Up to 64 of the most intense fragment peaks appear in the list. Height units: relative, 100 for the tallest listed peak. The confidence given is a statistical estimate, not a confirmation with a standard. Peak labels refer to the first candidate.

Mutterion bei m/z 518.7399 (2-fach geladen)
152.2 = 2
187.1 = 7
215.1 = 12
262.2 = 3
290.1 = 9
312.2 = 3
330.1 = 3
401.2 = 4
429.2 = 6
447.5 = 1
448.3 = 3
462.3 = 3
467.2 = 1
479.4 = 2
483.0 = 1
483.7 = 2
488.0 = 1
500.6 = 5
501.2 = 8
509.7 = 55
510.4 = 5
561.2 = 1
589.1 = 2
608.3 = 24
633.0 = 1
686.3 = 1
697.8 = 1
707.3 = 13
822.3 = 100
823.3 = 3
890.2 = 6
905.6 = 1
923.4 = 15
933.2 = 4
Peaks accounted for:
* 262.2 = y2
* 448.3 = y3
* 608.3 = y4
* 707.3 = y5
* 822.3 = y6
* 923.4 = y7
* 462.3 = y7²⁺
* 215.1 = b2
* 330.1 = b3
* 429.2 = b4
* 589.1 = b5
* 890.2 = b7
* 312.2 = b3-H2O
* 187.1 = a2
* 401.2 = a4
* 509.7 = prec-H2O²⁺
* 823.3 = y6 M+1
Peptide matches:
1) LTDVC(+57.02)WDK (99%)
Mods: carbamidomethylation on C5; Molecular formula: C45H69N11O15S; Calculated monoisotopic mass: 1035.4695 Da; Precursor mass error: -4.1 ppm; Matched intensity: 85%; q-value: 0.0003; Measured neutral mass: 1035.465 Da; Order not fixed by the main ion series: none

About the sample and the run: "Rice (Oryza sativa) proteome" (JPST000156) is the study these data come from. Organism of origin: Oryza sativa. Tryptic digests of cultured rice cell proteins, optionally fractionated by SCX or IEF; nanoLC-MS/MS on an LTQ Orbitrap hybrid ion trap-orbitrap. Experimental condition: material: undifferentiated cultured cells; extract: tryptic digest; fraction: IEF fraction 1. Protease used: trypsin. Spectrometer: LTQ Orbitrap. MS2 resolution: low (0.5 m/z tolerance).